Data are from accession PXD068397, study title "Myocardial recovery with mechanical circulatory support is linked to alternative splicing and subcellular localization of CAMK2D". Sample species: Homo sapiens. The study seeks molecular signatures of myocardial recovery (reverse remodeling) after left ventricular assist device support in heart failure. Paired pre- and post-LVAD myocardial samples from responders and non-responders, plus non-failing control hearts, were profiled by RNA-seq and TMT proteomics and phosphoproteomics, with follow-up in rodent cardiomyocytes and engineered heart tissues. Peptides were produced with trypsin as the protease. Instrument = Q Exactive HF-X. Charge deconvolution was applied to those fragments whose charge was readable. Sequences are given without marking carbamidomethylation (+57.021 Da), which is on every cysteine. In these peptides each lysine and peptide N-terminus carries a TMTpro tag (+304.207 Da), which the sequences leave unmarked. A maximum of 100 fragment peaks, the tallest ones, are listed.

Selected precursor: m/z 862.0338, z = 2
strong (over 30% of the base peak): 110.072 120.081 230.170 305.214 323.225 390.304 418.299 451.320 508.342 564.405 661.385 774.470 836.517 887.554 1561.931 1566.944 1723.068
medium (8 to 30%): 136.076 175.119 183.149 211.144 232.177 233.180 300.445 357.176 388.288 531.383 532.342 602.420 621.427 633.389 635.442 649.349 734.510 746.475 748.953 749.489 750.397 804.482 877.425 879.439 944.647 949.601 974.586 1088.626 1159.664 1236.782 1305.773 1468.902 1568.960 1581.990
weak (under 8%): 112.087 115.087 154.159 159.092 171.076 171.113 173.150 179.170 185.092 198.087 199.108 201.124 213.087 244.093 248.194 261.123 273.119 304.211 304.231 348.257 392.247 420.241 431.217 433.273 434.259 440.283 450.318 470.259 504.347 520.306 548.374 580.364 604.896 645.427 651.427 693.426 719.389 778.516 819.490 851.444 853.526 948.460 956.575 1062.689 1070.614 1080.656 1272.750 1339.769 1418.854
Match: INEILSNALK (prob. 99%)
Molecular formula: C65[13C]14H137N15[15N]4O22
Monoisotopic mass: 1722.0537 Da
Mass error: -0.4 ppm
Share of listed intensity explained: 47%
Bond coverage: 9 of 9
Protein: Heterogeneous nuclear ribonucleoprotein M (HNRNPM, P52272)
Species: Homo sapiens
Observed mass: 1722.053 Da
Order not shown by the fragments: none
Annotated peaks:
internal SNA	273.119
cleaved tag	305.214
internal NEI	357.176
a1	390.304
b1	418.299
y1	451.320
internal NEIL	470.259
a2	504.347
b2	532.342
y2	564.405
a3	633.389
y3	635.442
b3	661.385
a4	746.475
y4	749.489
b4	774.470
y5-NH3	819.490
y5	836.517
precursor-NH3²⁺	853.526
b5	887.554
y6	949.601
b6-H2O	956.575
b6	974.586
y7	1062.689
b7-H2O	1070.614
b7	1088.626
b8	1159.664
b9	1272.750
y9	1305.773
precursor	1723.068